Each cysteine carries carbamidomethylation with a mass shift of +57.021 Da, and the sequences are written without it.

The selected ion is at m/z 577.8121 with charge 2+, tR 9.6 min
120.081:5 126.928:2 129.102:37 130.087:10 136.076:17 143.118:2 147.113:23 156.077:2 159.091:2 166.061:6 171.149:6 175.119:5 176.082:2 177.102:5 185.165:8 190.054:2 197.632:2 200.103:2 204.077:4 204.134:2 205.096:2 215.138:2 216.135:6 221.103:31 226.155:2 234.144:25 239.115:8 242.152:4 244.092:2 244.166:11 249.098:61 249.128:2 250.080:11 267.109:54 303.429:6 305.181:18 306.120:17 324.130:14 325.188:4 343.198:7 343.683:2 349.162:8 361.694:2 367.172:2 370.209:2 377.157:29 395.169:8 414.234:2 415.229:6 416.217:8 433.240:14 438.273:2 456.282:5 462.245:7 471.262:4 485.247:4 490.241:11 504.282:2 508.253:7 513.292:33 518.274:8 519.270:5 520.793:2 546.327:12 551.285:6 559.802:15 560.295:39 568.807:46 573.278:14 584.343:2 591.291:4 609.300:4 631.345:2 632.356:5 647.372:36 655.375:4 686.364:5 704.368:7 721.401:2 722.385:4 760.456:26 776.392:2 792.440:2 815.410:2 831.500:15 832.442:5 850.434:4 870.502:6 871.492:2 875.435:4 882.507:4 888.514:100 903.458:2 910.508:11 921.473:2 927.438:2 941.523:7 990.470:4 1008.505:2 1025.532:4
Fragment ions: [(147.113, "y1 +K"), (234.144, "y2 +S"), (305.181, "y3 +A"), (433.240, "y4 +Q"), (546.327, "y5 +L"), (647.372, "y6 +T"), (760.456, "y7 +I"), (831.500, "y8 +A"), (888.514, "y9 +G"), (513.292, "y10²⁺ +H"), (267.109, "b2 +EH"), (324.130, "b3 +G"), (395.169, "b4 +A"), (508.253, "b5 +I"), (609.300, "b6 +T"), (722.385, "b7 +L"), (361.694, "b7²⁺"), (850.434, "b8 +Q"), (921.473, "b9 +A"), (1008.505, "b10 +S"), (129.102, "y1-H2O"), (130.087, "y1-NH3"), (216.135, "y2-H2O"), (415.229, "y4-H2O"), (416.217, "y4-NH3"), (870.502, "y9-H2O"), (871.492, "y9-NH3"), (504.282, "y10-H2O²⁺"), (249.098, "b2-H2O"), (306.120, "b3-H2O"), (377.157, "b4-H2O"), (490.241, "b5-H2O"), (591.291, "b6-H2O"), (704.368, "b7-H2O"), (832.442, "b8-H2O"), (903.458, "b9-H2O"), (239.115, "a2"), (367.172, "a4"), (568.807, "precursor-H2O²⁺"), (200.103, "internal-QA"), (215.138, "internal-IT"), (242.152, "internal-LQ"), (325.188, "internal-TLQ-H2O"), (343.198, "internal-TLQ"), (414.234, "internal-TLQA"), (456.282, "internal-ITLQ")]
First choice: EHGAITLQASK 99%
Monoisotopic mass: 1153.6091 Da; Mass error: +0.4 ppm; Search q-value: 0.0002; Stretches of unproven order: none

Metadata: The digesting enzyme was trypsin. For these spectra the fragmentation method was HCD.